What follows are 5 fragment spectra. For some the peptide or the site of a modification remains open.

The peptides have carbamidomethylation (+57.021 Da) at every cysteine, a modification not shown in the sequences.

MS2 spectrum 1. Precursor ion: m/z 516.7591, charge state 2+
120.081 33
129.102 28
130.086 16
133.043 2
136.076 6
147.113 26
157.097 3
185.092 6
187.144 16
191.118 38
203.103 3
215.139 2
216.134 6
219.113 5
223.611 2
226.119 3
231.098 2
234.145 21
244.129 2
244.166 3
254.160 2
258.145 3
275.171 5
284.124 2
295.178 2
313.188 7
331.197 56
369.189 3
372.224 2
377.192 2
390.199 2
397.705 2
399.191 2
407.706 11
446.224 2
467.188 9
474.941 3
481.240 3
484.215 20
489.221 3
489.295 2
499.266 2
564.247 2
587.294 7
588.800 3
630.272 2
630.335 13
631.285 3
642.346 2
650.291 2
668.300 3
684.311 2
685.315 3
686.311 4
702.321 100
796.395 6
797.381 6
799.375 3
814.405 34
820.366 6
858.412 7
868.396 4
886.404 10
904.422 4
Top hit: AFPRDDPSK [almost certain]
PTMs: none
Taxon: Trichoplusia ni
Assignments:
120.081,immonium F
129.102,y1-H2O
130.086,y1-NH3
147.113,y1
157.097,internal PS-CO
185.092,internal PS
191.118,a2
216.134,y2-H2O
219.113,b2
234.145,y2
254.160,internal PR
313.188,y3-H2O
331.197,y3
369.189,internal PRD
399.191,y7-NH3^2
407.706,y7^2
446.224,y4
481.240,y8^2
484.215,internal PRDD
587.294,b5
668.300,internal PRDDPS
684.311,b6-H2O
702.321,b6
796.395,y7-H2O
797.381,y7-NH3
799.375,b7
814.405,y7
858.412,a8
868.396,b8-H2O
886.404,b8

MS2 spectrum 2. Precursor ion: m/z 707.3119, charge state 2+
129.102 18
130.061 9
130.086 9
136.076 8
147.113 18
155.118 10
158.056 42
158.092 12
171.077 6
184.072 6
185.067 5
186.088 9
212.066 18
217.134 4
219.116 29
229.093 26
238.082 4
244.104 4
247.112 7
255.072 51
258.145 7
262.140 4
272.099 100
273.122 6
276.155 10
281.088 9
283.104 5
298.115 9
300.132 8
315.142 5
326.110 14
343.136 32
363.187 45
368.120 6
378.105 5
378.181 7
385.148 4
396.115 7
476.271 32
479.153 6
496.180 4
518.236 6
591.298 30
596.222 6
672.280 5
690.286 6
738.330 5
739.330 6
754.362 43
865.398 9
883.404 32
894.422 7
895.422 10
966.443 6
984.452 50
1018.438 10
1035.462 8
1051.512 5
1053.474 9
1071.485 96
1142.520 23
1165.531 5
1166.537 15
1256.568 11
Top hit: (+43.01)-NNASTEYDLSEK [highly likely]
PTMs: carbamylation on the N-terminus
Taxon: Trichoplusia ni
Assignments:
129.102,y1-H2O
130.061,a1
130.086,y1-NH3
136.076,immonium Y
147.113,y1
158.056,b1
158.092,internal NA-CO
186.088,internal NA
244.104,a2
255.072,b2-NH3
258.145,y2-H2O
272.099,b2
273.122,internal NAS
276.155,y2
315.142,a3
326.110,b3-NH3
343.136,b3
363.187,y3
476.271,y4
591.298,y5
754.362,y6
865.398,y7-H2O
883.404,y7
966.443,y8-H2O
984.452,y8
1053.474,y9-H2O
1071.485,y9
1142.520,y10
1256.568,y11

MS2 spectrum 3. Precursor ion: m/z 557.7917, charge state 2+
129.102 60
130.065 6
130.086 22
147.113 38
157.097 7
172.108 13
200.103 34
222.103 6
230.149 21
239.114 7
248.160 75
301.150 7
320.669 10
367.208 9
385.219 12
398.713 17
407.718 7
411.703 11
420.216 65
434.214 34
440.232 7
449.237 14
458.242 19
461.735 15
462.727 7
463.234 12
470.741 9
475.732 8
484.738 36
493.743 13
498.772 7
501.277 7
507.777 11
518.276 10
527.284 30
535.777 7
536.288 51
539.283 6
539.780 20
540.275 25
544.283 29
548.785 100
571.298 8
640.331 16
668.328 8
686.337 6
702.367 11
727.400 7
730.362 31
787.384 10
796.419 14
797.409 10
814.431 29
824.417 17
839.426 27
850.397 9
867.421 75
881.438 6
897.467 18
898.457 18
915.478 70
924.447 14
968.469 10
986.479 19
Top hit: (+43.01)-GVTSRWHTK [highly likely]
PTMs: carbamylation on the N-terminus
Taxon: Trichoplusia ni
Assignments:
129.102,y1-H2O
130.086,y1-NH3
147.113,y1
172.108,a2
200.103,b2
230.149,y2-H2O
239.114,internal HT
248.160,y2
301.150,b3
367.208,y3-H2O
385.219,y3
398.713,y6-H2O^2
407.718,y6^2
434.214,b7^2
449.237,y7-H2O^2
458.242,y7^2
475.732,b8-H2O^2
484.738,b8^2
498.772,y8-H2O^2
507.777,y8^2
544.283,b5
548.785,precursor-H2O^2
571.298,y4
702.367,a6
727.400,y5
730.362,b6
796.419,y6-H2O
797.409,y6-NH3
814.431,y6
839.426,a7
850.397,b7-NH3
867.421,b7
897.467,y7-H2O
898.457,y7-NH3
915.478,y7
968.469,b8

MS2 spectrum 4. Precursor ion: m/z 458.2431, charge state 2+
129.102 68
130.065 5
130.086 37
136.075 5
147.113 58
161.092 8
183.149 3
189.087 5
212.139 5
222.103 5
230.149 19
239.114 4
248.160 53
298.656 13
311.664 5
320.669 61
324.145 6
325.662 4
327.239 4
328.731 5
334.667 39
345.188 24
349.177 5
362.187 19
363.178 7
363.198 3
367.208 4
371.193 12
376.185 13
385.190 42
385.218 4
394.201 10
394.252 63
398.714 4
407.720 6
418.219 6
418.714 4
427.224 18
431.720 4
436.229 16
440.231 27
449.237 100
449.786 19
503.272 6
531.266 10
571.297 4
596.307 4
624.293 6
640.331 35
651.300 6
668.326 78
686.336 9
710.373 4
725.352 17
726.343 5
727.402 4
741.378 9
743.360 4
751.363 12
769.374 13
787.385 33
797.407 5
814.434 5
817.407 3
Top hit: TSRWHTK [almost certain]
PTMs: none
Taxon: Trichoplusia ni
Assignments:
129.102,y1-H2O
130.086,y1-NH3
147.113,y1
161.092,a2
189.087,b2
230.149,y2-H2O
239.114,internal HT
248.160,y2
324.145,internal WH
325.662,b5-H2O^2
334.667,b5^2
345.188,b3
367.208,y3-H2O
376.185,b6-H2O^2
385.190,b6^2
385.218,y3
398.714,y6-H2O^2
407.720,y6^2
449.237,precursor-H2O^2
503.272,a4
531.266,b4
571.297,y4
640.331,a5
651.300,b5-NH3
668.326,b5
710.373,y5-NH3
727.402,y5
741.378,a6
751.363,b6-H2O
769.374,b6
797.407,y6-NH3
814.434,y6

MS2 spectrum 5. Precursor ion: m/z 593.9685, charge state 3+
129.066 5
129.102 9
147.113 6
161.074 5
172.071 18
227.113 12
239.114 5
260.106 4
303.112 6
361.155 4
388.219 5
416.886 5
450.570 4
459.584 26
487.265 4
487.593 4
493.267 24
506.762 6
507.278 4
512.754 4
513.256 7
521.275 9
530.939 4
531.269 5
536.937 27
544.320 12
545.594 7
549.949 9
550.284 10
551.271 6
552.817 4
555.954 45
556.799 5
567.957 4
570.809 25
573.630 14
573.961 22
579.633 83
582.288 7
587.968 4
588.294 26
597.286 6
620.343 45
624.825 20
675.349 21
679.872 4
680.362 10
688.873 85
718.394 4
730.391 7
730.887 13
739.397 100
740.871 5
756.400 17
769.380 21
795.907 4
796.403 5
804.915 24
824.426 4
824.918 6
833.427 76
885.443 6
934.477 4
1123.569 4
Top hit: (+43.01)-AGMTHVVREPDRPGSK [more likely than not]
Assignments:
129.102,y1-H2O
147.113,y1
172.071,b2
239.114,internal TH
303.112,b3
388.219,y4
493.267,y13^3
512.754,b9^2
521.275,y9^2
544.320,y5
555.954,y15^3
570.809,y10^2
587.968,precursor-H2O^3
588.294,precursor-NH3^3
620.343,y11^2
679.872,y12-H2O^2
680.362,y12-NH3^2
688.873,y12^2
730.391,y13-H2O^2
730.887,y13-NH3^2
739.397,y13^2
756.400,y7
795.907,y14-H2O^2
796.403,y14-NH3^2
804.915,y14^2
824.426,y15-H2O^2
824.918,y15-NH3^2
833.427,y15^2
885.443,y8

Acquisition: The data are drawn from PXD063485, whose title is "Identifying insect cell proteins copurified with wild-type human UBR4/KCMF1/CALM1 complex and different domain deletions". Species sampled: Trichoplusia ni. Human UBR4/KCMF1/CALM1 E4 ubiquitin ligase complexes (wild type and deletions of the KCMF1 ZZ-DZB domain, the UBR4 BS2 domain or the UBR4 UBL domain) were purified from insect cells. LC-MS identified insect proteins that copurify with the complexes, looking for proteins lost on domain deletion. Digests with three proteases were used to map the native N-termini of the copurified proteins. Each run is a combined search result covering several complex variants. Recorded for this sample: strain: High Five cells; material: purified recombinant human UBR4/KCMF1/CALM1 complex with copurified insect proteins; extract: HisTrap affinity and size-exclusion purification. For digestion, trypsin was used. Data were collected with HCD fragmentation on Orbitrap Exploris 480.